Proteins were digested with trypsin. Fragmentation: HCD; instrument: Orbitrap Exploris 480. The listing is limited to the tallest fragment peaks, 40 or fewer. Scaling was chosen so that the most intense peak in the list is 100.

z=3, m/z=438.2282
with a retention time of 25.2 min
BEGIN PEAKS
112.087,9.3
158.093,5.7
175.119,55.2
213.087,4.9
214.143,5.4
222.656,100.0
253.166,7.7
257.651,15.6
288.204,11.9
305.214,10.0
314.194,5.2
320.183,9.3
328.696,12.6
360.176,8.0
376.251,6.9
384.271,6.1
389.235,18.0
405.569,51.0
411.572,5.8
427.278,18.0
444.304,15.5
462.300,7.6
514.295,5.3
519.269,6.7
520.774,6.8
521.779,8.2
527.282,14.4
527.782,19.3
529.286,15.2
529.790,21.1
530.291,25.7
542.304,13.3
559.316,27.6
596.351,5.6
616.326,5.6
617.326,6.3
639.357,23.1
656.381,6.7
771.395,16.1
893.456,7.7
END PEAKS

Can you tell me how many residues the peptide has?
8 residues long.

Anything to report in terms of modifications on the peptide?
Yes. On the peptide: a TMTpro tag on the N-terminus and phosphorylation on S2.

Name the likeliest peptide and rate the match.
(+304.21)-AS(+79.97)NPDLRR (99%)

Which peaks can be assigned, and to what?
imm. R-NH3 at 112.087 | y1-NH3 at 158.093 | y1 at 175.119 | int PD at 213.087 | y3-NH3^2 at 214.143 | y3^2 at 222.656 | whole tag at 305.214 | y2-NH3 at 314.194 | y5-NH3^2 at 320.183 | y5^2 at 328.696 | b1 at 376.251 | parent-H3PO4^3 at 405.569 | y3-NH3 at 427.278 | y3 at 444.304 | y4-NH3 at 542.304 | b3-H3PO4 at 559.316 | y5-NH3 at 639.357 | y5 at 656.381 | b5-H3PO4 at 771.395

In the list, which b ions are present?
b1.

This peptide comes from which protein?
TRAF2 and NCK-interacting protein kinase (TNIK, Q9UKE5), residues 706 to 713 (not unique: other genes encoding it, 1).